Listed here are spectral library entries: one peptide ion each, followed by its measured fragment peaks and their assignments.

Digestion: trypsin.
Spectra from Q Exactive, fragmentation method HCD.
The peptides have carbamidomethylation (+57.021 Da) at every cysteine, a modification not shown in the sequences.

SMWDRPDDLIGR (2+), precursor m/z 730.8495
101.071 5
110.071 7
112.087 10 immonium R-NH3
120.081 11
129.102 5
130.065 6
130.086 4
136.076 12
143.082 15
147.113 7
158.092 11 y(1)-NH3
159.092 40 immonium W
175.119 47 y(1)
179.049 9
182.701 11
182.722 8
182.827 7
182.846 3
187.143 5
191.085 21 a(2)
201.123 4
215.114 18 y(2)-NH3
215.137 3
219.080 10 b(2)
232.141 14 y(2)
248.160 6
292.132 8
328.197 6 y(3)-NH3
345.225 6 y(3)
362.205 5
383.265 4
441.189 7
458.309 95 y(4)
462.750 7 y(8)-NH3^2
471.263 100 y(8)^2
528.771 5 y(9)^2
573.337 50 y(5)
604.791 12
613.305 10 y(10)-NH3^2
615.359 4
621.813 7 y(10)^2
676.287 17 b(5)
687.328 4 y(11)^2
688.360 5 y(6)
709.839 6
713.364 5
714.380 3
715.842 7
721.842 18 precursor-H2O^2
722.342 21 precursor-NH3^2
785.419 46 y(7)
826.404 4
888.367 47 b(7)
924.484 5 y(8)-NH3
1003.393 93 b(8)
1039.511 15 y(9)-NH3
1116.478 20 b(9)
1201.574 4 a(10)
1213.699 6
1225.605 13 y(10)-NH3
1229.556 15 b(10)
1286.588 15 b(11)
1304.609 8
1305.592 5
How sure: very strong, 99%